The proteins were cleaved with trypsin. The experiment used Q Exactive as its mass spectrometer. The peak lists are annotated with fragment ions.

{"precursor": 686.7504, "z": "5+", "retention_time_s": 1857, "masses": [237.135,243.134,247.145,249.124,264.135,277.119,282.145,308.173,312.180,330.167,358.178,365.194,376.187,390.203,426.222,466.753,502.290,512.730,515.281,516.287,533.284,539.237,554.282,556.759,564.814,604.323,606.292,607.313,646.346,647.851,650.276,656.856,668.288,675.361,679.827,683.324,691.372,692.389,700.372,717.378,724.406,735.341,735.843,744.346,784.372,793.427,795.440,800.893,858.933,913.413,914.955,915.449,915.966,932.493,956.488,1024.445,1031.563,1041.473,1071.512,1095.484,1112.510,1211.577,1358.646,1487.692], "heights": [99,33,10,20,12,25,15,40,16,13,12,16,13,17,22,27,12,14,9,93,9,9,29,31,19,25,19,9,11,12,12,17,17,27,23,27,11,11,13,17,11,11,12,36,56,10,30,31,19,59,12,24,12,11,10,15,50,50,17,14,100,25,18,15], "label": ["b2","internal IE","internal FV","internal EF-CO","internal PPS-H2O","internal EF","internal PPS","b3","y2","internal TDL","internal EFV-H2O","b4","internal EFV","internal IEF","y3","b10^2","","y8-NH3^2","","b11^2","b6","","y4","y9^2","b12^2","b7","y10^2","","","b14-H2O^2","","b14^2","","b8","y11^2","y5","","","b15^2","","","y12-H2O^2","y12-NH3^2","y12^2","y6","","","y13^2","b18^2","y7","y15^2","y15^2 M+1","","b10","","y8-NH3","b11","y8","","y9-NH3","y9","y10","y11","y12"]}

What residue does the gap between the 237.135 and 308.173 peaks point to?
Difference 71.038, in line with alanine (A) (residue mass 71.037).

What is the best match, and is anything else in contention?
* VHAGPAAAKEVPPSSTTDLIEFVAQETEQNHR [0.99]

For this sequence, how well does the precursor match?
theoretical_mz=686.7465; error=+5.7 ppm.

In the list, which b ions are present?
b2, b3, b4, b6, b7, b8, b10, b11, b12, b14, b15 and b18.

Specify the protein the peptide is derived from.
Uncharacterized protein (NITMOv2_4475, A0A0K2GIZ3), residues 103 to 134.